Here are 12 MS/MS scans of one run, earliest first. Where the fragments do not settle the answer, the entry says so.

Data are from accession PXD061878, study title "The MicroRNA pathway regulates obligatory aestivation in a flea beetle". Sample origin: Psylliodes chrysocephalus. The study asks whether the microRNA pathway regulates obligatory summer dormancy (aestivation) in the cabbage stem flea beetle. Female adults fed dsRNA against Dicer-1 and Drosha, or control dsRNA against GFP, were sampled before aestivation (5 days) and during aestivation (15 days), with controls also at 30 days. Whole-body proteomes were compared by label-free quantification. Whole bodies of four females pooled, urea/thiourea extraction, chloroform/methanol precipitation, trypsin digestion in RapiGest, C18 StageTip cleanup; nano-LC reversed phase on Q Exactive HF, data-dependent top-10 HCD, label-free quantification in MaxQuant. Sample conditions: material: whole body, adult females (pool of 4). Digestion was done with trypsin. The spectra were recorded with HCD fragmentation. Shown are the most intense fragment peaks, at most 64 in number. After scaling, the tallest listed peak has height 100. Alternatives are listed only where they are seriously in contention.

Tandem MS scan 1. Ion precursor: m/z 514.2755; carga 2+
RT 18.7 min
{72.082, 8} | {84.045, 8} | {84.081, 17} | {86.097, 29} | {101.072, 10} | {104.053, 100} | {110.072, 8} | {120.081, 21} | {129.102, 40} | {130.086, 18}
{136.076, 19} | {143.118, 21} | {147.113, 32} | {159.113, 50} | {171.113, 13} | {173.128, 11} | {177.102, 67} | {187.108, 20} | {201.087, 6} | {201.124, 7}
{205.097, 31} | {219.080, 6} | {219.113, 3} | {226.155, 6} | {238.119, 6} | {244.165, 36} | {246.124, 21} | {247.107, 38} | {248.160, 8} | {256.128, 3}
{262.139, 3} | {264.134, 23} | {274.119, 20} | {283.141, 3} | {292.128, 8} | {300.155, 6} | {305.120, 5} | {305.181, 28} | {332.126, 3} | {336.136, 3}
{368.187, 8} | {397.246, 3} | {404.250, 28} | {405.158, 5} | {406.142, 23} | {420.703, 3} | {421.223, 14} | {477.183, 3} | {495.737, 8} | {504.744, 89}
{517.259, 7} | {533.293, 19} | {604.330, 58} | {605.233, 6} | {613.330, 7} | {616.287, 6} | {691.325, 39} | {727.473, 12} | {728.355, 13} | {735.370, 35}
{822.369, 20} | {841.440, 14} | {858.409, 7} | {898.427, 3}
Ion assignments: 147.11 (y1 +K); 262.14 (y2 +D); 613.33 (y5 +HTL); 728.36 (y6 +D); 841.44 (y7 +I); 421.22 (y7^2); 187.11 (b2 +SV); 129.10 (y1-H2O); 130.09 (y1-NH3); 159.11 (a2); 72.08 (immonium V); 84.08 (immonium K-NH3); 86.10 (immonium L/I); 110.07 (immonium H)
Best hit: SVIDHTLDK - 75%
Likely co-fragmented peptide: QYMAEVGTK, 2+, precursor 513.75. Ions: 248.16 (y2); 292.13 (b2); 305.18 (y3); 404.25 (y4); 533.29 (y5); 604.33 (y6); 735.37 (y7); 898.43 (y8)

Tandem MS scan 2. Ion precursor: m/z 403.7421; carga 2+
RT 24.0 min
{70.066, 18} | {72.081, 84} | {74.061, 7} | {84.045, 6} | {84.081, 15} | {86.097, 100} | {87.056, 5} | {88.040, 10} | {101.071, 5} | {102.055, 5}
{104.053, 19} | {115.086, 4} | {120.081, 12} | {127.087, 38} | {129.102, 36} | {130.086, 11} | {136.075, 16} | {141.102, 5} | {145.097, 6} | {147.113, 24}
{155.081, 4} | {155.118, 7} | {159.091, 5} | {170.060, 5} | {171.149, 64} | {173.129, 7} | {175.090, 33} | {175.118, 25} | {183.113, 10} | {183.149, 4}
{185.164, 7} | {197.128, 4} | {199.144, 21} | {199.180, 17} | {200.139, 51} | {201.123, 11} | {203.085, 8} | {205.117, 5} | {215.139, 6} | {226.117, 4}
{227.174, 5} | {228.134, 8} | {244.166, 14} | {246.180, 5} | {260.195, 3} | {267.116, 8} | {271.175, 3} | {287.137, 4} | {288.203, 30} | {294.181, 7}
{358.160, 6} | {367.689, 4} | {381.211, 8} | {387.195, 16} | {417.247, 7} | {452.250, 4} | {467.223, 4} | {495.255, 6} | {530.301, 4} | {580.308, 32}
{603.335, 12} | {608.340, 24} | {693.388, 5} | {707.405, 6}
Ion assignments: 147.11 (y1 +K); 294.18 (y2 +F); 381.21 (y3 +S); 495.26 (y4 +N); 608.34 (y5 +I); 707.41 (y6 +V); 199.14 (b2 +VV); 129.10 (y1-H2O); 130.09 (y1-NH3); 171.15 (a2); 72.08 (immonium V); 84.08 (immonium K-NH3); 86.10 (immonium L/I); 87.06 (immonium N); 120.08 (immonium F)
Best hit: VVINSFK - 75%; or ILQASFK - 20%

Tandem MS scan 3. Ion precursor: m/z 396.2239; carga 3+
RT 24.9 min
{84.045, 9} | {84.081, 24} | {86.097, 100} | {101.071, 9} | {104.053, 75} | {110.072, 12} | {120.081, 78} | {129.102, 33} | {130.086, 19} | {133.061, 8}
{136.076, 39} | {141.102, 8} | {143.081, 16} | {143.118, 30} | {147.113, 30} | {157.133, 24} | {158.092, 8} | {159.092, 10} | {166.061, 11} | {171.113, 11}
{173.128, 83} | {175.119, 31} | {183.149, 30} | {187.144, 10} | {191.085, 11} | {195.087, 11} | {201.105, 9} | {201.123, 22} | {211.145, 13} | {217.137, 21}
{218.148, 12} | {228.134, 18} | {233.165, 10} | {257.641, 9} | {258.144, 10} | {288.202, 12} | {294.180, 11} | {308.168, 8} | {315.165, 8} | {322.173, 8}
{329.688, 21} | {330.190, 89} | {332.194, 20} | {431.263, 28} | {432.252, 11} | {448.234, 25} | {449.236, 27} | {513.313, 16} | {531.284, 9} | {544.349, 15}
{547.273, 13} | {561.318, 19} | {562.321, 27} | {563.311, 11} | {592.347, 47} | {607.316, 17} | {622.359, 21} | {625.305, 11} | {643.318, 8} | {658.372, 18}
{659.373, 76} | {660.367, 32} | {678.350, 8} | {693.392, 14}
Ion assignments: 147.11 (y1 +K); 218.15 (y2 +A); 332.19 (y3 +N); 431.26 (y4 +V); 544.35 (y5 +L); 171.11 (b2 +LG); 308.17 (b3 +H); 643.32 (b6 +SFT); 129.10 (y1-H2O); 130.09 (y1-NH3); 201.12 (y2-NH3); 315.17 (y3-NH3); 625.31 (b6-H2O); 143.12 (a2); 449.24 (int SFTL); 84.08 (immonium K-NH3); 86.10 (immonium L/I); 110.07 (immonium H); 120.08 (immonium F)
Best hit: LGHSFTLVNAK - 95%
Calculated monoisotopic mass: 1185.6506 Da | Backbone bonds with an ion: 7 of 10 | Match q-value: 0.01

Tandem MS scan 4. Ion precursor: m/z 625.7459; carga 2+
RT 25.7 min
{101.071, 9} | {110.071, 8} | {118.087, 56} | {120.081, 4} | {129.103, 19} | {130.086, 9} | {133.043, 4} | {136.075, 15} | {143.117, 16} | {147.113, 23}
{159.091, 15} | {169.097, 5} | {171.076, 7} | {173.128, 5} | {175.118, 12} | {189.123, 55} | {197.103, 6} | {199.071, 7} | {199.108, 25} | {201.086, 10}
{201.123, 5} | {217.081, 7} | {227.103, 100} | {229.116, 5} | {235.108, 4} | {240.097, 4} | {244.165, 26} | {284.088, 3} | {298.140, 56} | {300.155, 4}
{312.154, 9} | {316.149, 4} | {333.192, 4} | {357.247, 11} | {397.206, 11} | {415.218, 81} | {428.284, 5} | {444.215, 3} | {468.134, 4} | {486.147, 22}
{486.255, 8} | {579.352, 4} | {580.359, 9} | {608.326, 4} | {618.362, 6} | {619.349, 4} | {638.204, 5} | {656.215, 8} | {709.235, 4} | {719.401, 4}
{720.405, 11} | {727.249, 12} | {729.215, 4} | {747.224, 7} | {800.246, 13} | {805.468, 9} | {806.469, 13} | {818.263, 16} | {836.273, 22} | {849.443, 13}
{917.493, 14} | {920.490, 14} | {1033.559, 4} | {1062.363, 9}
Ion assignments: 118.09 (y1 +V); 189.12 (y2 +A); 415.22 (y4 +PE); 486.26 (y5 +A); 836.27 (b8); 1062.36 (b10 +PE); 300.16 (y3-H2O); 397.21 (y4-H2O); 284.09 (b3-H2O); 486.15 (b5-H2O); 747.22 (b7-H2O); 818.26 (b8-H2O); 298.14 (int APE); 133.04 (immonium C(cam))
Best hit: EGDDSC[Carbamidomethyl]TAPEAV - 85%
Calculated monoisotopic mass: 1249.4769 Da | Backbone bonds with an ion: 4 of 11 | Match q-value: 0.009

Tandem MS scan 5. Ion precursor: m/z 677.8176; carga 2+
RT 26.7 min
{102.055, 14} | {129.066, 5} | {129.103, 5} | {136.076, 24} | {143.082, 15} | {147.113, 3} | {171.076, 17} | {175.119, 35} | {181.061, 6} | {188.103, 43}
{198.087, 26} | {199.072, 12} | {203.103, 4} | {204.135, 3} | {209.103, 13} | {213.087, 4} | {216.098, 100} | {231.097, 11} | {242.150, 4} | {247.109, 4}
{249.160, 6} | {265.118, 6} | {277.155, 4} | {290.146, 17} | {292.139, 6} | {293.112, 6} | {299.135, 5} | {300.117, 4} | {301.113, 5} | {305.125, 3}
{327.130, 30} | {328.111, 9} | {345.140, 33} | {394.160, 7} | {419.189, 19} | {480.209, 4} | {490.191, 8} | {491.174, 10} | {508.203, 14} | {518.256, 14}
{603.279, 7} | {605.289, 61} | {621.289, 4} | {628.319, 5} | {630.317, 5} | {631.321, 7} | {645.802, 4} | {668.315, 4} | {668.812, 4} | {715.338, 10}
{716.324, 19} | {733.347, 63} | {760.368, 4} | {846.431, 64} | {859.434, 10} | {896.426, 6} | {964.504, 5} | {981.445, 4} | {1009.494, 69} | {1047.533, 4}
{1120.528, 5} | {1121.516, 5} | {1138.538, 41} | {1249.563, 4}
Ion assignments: nothing assigned
Best hit: none found
Several fragments fit a peptide of similar m/z: NTEYLQSVEDR, 2+, precursor 677.32. Ions: 175.12 (y1); 216.10 (b2); 290.15 (y2); 345.14 (b3); 419.19 (y3); 508.20 (b4); 518.26 (y4); 605.29 (y5); 621.29 (b5); 733.35 (y6); 846.43 (y7); 1009.49 (y8); 1138.54 (y9)

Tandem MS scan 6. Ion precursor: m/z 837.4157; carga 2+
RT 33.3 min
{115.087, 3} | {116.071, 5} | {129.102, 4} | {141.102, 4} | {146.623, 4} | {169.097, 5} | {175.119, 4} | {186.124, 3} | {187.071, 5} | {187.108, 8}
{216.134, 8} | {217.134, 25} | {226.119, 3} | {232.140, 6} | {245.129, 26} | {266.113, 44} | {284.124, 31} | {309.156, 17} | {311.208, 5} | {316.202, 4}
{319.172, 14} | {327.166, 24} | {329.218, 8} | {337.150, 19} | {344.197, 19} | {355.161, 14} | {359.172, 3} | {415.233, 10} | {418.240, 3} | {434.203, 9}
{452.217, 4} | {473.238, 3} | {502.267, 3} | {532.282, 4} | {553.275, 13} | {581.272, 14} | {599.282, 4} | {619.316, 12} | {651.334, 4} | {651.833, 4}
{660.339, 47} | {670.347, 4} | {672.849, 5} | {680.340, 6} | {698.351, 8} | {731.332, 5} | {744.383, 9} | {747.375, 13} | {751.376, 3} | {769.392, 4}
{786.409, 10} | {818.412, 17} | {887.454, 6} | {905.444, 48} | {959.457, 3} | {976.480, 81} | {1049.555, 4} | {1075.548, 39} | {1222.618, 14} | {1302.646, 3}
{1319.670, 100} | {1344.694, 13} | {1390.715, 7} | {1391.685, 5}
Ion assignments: nothing assigned
Best hit: unidentified

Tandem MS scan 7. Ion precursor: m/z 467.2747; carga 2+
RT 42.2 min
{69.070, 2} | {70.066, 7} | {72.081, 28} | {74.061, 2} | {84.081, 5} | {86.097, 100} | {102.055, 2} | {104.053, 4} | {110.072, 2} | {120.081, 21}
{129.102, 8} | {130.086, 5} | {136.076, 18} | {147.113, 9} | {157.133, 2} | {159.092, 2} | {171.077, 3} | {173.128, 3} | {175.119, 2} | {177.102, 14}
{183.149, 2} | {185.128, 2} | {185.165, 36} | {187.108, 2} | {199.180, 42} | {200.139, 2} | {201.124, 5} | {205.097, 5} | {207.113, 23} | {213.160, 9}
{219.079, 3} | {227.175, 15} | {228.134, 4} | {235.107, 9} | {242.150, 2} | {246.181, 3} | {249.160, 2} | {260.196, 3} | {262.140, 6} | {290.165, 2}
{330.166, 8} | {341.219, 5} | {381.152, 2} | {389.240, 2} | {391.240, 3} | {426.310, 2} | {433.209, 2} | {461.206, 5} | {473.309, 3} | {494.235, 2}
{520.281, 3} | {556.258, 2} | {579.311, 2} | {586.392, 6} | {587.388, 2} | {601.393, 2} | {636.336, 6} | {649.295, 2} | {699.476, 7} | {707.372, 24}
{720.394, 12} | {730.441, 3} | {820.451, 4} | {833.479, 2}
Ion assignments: 147.11 (y1 +K); 262.14 (y2 +D); 579.31 (y5 +LGF); 636.34 (y6 +G); 707.37 (y7 +A); 820.45 (y8 +L); 227.18 (b2 +IL); 129.10 (y1-H2O); 130.09 (y1-NH3); 199.18 (a2); 157.13 (int LA-CO); 177.10 (int GF-CO); 185.13 (int LA); 205.10 (int GF); 228.13 (int GLG); 242.15 (int LAG); 433.21 (int LGFD); 84.08 (immonium K-NH3); 86.10 (immonium L/I); 120.08 (immonium F)
Best hit: ILAGLGFDK - 90%
Calculated monoisotopic mass: 932.5331 Da | Backbone bonds with an ion: 6 of 8 | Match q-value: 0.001

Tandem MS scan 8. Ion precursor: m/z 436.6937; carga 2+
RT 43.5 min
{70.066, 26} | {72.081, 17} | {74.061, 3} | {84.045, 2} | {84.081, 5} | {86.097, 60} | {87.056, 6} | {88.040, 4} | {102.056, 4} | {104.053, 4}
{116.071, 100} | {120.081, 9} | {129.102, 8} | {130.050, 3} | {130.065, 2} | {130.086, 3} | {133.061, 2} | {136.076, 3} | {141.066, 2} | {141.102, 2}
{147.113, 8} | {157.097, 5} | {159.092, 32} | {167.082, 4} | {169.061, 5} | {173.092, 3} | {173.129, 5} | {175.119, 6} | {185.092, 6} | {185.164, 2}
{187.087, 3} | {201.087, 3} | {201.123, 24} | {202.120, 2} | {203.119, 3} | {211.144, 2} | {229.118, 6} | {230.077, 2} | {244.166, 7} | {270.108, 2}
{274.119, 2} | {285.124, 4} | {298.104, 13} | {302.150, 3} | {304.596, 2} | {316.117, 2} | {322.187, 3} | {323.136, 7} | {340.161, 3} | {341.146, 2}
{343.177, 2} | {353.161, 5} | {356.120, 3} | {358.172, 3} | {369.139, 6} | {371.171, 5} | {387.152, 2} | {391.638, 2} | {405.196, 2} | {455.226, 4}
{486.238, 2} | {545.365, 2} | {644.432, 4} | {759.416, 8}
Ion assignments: 116.07 (y1 +P); 302.15 (y2 +W); 486.24 (y4 +PS); 316.12 (b3 +EGE); 387.15 (b4 +A); 371.17 (y3-H2O); 169.06 (b2-H2O); 298.10 (b3-H2O); 369.14 (b4-H2O); 102.06 (a1); 157.10 (int PS-CO); 167.08 (int PS-H2O); 173.09 (int EA-CO); 185.09 (int PS); 201.09 (int EA); 274.12 (int SW); 70.07 (immonium P); 84.05 (immonium E-H2O); 159.09 (immonium W)
Best hit: EGEAPSWP - 65%

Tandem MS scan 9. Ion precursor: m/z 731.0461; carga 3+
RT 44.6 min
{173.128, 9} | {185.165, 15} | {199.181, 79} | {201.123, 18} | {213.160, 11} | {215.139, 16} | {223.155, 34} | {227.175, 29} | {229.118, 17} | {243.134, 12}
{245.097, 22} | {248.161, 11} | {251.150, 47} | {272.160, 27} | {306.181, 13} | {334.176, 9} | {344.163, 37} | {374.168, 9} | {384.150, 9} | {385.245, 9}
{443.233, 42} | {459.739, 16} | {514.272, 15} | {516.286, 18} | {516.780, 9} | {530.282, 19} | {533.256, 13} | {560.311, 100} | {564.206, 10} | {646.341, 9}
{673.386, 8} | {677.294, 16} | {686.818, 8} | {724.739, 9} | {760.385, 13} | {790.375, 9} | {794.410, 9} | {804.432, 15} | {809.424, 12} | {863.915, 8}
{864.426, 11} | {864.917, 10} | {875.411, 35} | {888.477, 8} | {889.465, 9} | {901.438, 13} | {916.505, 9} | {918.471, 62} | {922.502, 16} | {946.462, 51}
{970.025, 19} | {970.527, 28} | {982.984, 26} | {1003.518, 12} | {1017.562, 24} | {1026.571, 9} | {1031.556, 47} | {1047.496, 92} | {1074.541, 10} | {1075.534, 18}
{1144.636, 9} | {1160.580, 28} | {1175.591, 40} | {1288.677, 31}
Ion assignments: 533.26 (y5); 646.34 (y6 +L); 760.39 (y7 +N); 875.41 (y8 +D); 1047.50 (y10 +TA); 1160.58 (y11 +I); 673.39 (b7); 804.43 (b8 +M); 918.47 (b9 +N); 459.74 (b9^2); 1031.56 (b10 +I); 516.29 (b10^2); 1144.64 (b11 +I); 201.12 (y2-NH3); 272.16 (y3-NH3); 901.44 (b9-NH3)
Best hit: KIISSSGMNIITADNLDEAAK - 99%
Calculated monoisotopic mass: 2190.1202 Da | Backbone bonds with an ion: 9 of 20 | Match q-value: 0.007

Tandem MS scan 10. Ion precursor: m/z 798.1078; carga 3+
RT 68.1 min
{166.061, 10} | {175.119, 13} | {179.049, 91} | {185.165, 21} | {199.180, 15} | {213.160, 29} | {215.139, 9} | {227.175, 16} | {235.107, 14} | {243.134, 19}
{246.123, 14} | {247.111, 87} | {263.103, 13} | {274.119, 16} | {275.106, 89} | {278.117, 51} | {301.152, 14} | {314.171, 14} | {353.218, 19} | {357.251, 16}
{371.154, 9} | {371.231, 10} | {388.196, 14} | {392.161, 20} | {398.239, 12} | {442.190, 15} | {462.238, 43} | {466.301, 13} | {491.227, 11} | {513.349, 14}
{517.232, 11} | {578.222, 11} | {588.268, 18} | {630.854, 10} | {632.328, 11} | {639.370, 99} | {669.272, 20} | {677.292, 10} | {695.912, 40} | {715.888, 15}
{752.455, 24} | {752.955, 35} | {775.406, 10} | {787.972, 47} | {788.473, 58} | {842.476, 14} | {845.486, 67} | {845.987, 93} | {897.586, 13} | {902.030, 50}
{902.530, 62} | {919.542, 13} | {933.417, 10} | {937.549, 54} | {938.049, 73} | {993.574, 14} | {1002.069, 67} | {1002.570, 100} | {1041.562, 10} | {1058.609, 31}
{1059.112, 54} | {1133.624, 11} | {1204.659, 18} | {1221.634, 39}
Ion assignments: nothing assigned
Best hit: unknown

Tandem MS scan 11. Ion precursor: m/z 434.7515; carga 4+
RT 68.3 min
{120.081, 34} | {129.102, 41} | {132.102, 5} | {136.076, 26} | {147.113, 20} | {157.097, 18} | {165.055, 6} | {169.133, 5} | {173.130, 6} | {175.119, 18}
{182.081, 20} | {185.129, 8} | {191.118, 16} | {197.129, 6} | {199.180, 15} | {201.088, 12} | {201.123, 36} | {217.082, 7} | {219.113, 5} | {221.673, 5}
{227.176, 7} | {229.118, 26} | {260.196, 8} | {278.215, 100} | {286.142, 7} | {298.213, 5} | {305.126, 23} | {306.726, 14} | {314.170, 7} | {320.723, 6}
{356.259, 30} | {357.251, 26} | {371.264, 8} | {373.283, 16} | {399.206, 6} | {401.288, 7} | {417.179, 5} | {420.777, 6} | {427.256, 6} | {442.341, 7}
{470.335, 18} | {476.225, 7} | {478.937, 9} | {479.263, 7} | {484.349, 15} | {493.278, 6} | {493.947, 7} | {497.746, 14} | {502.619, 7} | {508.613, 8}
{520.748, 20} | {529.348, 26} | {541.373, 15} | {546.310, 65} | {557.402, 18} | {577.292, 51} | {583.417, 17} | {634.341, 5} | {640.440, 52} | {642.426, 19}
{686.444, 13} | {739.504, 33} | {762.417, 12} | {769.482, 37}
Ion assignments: nothing assigned
Best hit: none found

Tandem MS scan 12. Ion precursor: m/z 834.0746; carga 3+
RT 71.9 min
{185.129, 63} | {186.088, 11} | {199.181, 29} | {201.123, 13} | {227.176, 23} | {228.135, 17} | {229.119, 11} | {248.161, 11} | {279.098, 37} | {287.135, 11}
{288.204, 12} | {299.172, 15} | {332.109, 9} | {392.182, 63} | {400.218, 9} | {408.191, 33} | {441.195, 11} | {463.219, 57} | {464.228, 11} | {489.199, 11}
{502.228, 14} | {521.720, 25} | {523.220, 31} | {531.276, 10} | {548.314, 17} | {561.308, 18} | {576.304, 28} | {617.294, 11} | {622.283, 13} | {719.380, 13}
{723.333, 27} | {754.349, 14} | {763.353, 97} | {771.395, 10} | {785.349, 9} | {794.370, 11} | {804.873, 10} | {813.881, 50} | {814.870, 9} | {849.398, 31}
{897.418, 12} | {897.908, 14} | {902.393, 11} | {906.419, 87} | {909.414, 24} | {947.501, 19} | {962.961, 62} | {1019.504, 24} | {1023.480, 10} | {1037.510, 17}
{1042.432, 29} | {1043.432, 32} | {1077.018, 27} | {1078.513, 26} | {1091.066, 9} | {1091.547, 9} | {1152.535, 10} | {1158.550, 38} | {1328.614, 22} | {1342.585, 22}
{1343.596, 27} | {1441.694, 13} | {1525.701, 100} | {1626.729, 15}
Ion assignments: nothing assigned
Best hit: unknown